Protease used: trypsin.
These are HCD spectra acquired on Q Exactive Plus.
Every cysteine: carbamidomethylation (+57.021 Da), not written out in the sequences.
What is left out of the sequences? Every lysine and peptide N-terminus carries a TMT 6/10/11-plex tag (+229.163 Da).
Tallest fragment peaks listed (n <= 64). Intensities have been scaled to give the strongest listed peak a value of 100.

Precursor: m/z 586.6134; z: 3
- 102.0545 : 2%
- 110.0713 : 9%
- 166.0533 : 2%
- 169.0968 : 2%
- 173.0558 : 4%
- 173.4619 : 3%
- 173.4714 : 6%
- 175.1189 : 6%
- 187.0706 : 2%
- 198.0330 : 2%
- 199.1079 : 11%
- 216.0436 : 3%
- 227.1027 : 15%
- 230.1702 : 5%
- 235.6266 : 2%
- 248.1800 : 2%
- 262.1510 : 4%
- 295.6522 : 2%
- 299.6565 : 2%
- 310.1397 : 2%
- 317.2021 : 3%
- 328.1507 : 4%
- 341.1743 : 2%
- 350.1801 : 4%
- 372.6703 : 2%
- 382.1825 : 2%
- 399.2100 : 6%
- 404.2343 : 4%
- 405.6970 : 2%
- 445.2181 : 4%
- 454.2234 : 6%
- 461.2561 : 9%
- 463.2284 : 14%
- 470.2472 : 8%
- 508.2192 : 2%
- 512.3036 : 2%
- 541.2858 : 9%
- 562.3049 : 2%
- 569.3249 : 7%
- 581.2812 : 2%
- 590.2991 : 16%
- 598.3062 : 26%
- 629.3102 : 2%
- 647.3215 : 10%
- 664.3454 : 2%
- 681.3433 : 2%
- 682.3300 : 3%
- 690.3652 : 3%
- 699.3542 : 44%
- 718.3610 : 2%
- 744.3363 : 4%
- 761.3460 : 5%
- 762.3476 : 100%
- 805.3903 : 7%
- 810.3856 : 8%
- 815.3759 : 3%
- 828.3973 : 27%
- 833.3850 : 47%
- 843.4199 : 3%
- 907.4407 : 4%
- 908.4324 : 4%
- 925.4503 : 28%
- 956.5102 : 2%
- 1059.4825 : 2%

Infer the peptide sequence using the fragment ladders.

The precursor is at m/z 586.6134, its charge is 3+, and its neutral mass is 1756.818 Da.

From a start of water plus a proton (19.018), the y ions read from the C-terminal end:
y1 175.1189: +156.1011 = R
y2 262.1510: +87.0321 = S
y3 399.2100: +137.0590 = H
y4 470.2472: +71.0372 = A
y5 541.2858: +71.0386 = A
y6 598.3062: +57.0204 = G
y7 699.3542: +101.0480 = T
y8 828.3973: +129.0431 = E
y9 925.4503: +97.0530 = P
Last y ion to MH+: 832.38 = an unresolved gap

b series read N-terminus first; origin at a proton (1.007):
b1 317.2021: +316.1948 = S with the terminal +229.16
b2 404.2343: +87.0322 = S
b3 461.2561: +57.0218 = G
b4 590.2991: +129.0430 = E
b5 647.3215: +57.0224 = G
b6 762.3476: +115.0261 = D
b7 833.3850: +71.0374 = A
b9 1059.4825: +226.0975 = possibly E + P

SSGEGDAPETGAAHSR matches; calculated mass 1756.818 Da.

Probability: 0.99
Ions assigned:
762.3476  b6
833.3850  b7
699.3542  y7
925.4503  y9
828.3973  y8
598.3062  y6
590.2991  b4
227.1027  internal PE
463.2284  y9 2+
199.1079  internal PE-CO
647.3215  b5
110.0713  imm. H
461.2561  b3
541.2858  y5
810.3856  y8-H2O
470.2472  y4
805.3903  a7
454.2234  y9-H2O 2+
399.2100  y3
175.1189  y1
230.1702  intact tag
350.1801  y7 2+
262.1510  y2
907.4407  y9-H2O
328.1507  internal PET
744.3363  b6-H2O
404.2343  b2
173.0558  internal GD
682.3300  y7-NH3
317.2021  b1
815.3759  b7-H2O
562.3049  a4
299.6565  y6 2+
405.6970  y8-H2O 2+
382.1825  y3-NH3
102.0545  imm. E
681.3433  y7-H2O
629.3102  b5-H2O
310.1397  internal PET-H2O
341.1743  y7-H2O 2+
581.2812  y6-NH3
187.0706  internal GE
1059.4825  b9
235.6266  y4 2+
169.0968  internal AP